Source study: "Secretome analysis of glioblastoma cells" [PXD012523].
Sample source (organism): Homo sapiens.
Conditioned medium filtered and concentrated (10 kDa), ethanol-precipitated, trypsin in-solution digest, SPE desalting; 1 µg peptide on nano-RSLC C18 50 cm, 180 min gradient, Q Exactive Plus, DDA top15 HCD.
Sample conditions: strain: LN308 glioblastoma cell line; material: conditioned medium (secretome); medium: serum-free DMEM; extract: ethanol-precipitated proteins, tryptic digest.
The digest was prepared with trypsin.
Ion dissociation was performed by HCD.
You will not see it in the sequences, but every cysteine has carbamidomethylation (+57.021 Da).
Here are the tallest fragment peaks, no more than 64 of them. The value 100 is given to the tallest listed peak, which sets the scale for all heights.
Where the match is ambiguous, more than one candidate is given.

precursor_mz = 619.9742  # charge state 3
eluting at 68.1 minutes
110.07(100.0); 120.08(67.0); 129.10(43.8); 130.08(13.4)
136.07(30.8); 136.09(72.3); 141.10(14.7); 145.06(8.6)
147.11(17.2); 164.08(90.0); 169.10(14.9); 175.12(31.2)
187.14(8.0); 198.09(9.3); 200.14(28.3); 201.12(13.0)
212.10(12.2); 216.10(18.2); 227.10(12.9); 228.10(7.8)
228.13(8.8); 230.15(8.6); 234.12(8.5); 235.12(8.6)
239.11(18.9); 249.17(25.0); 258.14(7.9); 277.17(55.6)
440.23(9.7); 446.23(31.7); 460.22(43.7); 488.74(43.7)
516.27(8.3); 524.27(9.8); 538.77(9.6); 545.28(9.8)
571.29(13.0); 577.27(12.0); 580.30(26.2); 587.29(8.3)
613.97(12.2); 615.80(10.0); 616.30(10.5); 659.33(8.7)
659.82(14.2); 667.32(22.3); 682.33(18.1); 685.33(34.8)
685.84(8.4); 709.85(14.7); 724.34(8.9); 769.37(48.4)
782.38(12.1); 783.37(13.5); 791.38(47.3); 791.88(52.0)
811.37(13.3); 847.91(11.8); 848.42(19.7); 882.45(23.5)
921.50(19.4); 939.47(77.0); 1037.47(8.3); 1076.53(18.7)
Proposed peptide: [+26.0157]-HLYTSGPHGLSSCFLR (confidence 0.80)
Fragment assignments:
m/z 110.07: H immonium
m/z 120.08: F immonium
m/z 136.07: Y immonium
m/z 136.09: a1
m/z 145.06: SG internal
m/z 164.08: b1
m/z 175.12: y1
m/z 201.12: LS internal
m/z 235.12: PH internal
m/z 249.17: a2
m/z 258.14: GLS internal
m/z 277.17: b2
m/z 440.23: b3
m/z 460.22: b8++
m/z 488.74: b9++
m/z 538.77: y9++
m/z 545.28: b10++
m/z 587.29: y10++
m/z 613.97: parent-H2O+++
m/z 615.80: y11++
m/z 616.30: y11++ iso1
m/z 659.33: y12++
m/z 667.32: b6-H2O
m/z 682.33: y5
m/z 685.33: b6
m/z 709.85: y13++
m/z 769.37: y6
m/z 782.38: b7
m/z 791.38: y14++
m/z 791.88: y14++ iso1
m/z 847.91: y15++
m/z 882.45: y7
m/z 939.47: y8
m/z 1076.53: y9